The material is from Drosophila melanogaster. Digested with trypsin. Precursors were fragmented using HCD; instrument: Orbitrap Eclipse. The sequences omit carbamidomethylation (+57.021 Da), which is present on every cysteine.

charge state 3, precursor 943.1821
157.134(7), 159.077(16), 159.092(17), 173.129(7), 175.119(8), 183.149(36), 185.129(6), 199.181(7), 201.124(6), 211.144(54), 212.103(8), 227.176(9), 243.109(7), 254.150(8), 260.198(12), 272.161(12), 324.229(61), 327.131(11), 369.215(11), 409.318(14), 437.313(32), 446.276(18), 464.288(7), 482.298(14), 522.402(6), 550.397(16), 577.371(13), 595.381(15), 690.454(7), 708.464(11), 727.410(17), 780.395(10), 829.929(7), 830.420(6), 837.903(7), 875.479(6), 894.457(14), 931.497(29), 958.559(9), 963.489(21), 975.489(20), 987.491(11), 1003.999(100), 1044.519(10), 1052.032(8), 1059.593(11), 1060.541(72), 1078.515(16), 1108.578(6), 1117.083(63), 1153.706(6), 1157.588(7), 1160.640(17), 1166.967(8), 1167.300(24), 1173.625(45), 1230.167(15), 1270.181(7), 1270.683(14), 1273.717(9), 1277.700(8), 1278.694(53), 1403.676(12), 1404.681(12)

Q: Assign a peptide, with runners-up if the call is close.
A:
1) SALPLLLLGYQVRPIDDSSTNQWIK - 99%

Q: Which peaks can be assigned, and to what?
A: 157.13 internal AL-28, 159.08 b2, 159.09 imm W, 183.15 internal LP-28, 185.13 internal AL, 199.18 internal LL-28, 211.14 internal LP, 227.18 internal LL, 243.11 internal NQ, 254.15 b3-18, 260.20 y2, 272.16 b3, 324.23 internal LPL, 369.22 b4, 437.31 internal LPLL, 446.28 y3, 464.29 b5-18, 482.30 b5, 550.40 internal PLLLL, 577.37 b6-18, 595.38 b6, 690.45 b7-18, 708.46 b7, 780.40 y13^2, 829.93 y14^2, 963.49 y8, 975.49 y16^2, 1004.00 y17^2, 1052.03 y18-17^2, 1060.54 y18^2, 1078.52 y9, 1108.58 y19-17^2, 1117.08 y19^2, 1173.63 y20^2, 1230.17 y21^2, 1270.18 y22-17^2, 1270.68 y22-17^2 isotope, 1278.69 y22^2, 1403.68 y12, 1404.68 y12 isotope

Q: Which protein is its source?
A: E3 SUMO-protein ligase RanBP2 (Nup358, A0A0B4K7J2), residues 333 to 357.